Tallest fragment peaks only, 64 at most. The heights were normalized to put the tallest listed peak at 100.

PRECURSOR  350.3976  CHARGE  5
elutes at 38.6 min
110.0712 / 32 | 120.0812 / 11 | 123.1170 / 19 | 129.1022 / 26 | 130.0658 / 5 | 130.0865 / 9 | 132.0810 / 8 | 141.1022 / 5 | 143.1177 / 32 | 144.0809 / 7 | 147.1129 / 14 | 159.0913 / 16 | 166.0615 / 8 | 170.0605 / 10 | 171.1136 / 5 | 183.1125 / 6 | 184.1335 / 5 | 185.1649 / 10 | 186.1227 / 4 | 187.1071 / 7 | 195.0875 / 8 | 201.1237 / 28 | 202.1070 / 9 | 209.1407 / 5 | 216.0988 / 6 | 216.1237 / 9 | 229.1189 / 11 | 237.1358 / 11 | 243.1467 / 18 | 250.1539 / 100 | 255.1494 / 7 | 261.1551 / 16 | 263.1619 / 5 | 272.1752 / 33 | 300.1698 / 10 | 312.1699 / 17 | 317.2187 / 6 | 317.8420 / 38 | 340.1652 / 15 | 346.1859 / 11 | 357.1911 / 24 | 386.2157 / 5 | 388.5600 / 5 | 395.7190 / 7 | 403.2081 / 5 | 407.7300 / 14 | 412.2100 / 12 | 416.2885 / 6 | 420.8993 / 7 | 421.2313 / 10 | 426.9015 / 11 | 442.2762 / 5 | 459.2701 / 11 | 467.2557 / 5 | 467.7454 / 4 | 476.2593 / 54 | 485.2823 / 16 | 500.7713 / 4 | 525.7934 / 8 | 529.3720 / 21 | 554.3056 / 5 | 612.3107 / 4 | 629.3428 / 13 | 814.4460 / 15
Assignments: 147.1129 = y1 +K, 261.1551 = y2 +N, 629.3428 = y5 +PRD, 814.4460 = y7 +GK, 407.7300 = y7++, 476.2593 = y8++ +H, 317.8420 = y8+++, 525.7934 = y9++ +V, 388.5600 = y10+++ +L, 426.9015 = y11+++ +D, 300.1698 = b2 +WI, 357.1911 = b3 +G, 129.1022 = y1-H2O, 130.0865 = y1-NH3, 243.1467 = y2-H2O, 612.3107 = y5-NH3, 467.2557 = y8-H2O++, 467.7454 = y8-NH3++, 272.1752 = a2, 110.0712 = immonium H, 159.0913 = immonium W
Putative peptide: WIGLDLVHGKPRDNK, high
Elemental formula: C79H126N24O21
Calculated monoisotopic mass: 1746.9529 Da
Precursor mass error: -0.8 ppm
Share of listed intensity explained: 42%
Cleavages seen: 10 of 14
From protein: T-complex protein 1 subunit alpha (Tcp1, P11983)
Location: 485-499
Species: Mus musculus
Measured neutral mass: 1746.952 Da

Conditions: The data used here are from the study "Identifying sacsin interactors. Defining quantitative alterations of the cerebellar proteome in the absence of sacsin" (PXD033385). The study's record names Homo sapiens and Mus musculus. Proteins were cut into peptides with trypsin. Acquired with HCD fragmentation.